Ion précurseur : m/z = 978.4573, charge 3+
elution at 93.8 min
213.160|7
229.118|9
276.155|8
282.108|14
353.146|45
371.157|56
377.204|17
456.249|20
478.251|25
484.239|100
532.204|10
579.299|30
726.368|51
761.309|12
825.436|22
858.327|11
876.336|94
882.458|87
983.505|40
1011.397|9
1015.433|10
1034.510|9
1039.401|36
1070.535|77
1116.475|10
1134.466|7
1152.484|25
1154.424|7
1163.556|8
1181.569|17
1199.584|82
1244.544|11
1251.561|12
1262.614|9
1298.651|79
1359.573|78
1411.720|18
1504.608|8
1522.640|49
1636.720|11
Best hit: DPSAIPW[Dioxidation]SETGADYIVESTGVFTTTEK
Assignment confidence: 85%
Not ruled out: n/a
Modified residues: dioxidation on W7
Explained intensity: 77%
Residues the ladder does not order: D1-A4, P6-E9, T10-A12, E26-K27
Peak labels: {"213.160": "int IV", "229.118": "int VE", "276.155": "y2", "282.108": "b3-H2O", "353.146": "b4-H2O", "371.157": "b4", "377.204": "y3", "456.249": "a5", "478.251": "y4", "484.239": "b5", "532.204": "int PW[Dioxidation]SE", "579.299": "y5", "726.368": "y6", "825.436": "y7", "882.458": "y8", "983.505": "y9", "1015.433": "b9", "1070.535": "y10", "1181.569": "y11-H2O", "1199.584": "y11", "1244.544": "b12", "1298.651": "y12", "1359.573": "b13", "1522.640": "b14"}

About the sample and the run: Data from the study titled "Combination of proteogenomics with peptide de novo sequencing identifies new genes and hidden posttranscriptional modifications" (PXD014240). Sample origin: Sordaria macrospora. Recorded for this sample: strain: R19027 (wild type); genotype: wild type; genome: PRJNA391581; material: mycelium; time: 7 days; medium: BMM liquid medium; method: trypsin digestion, pH 8. Digestion protease: trypsin.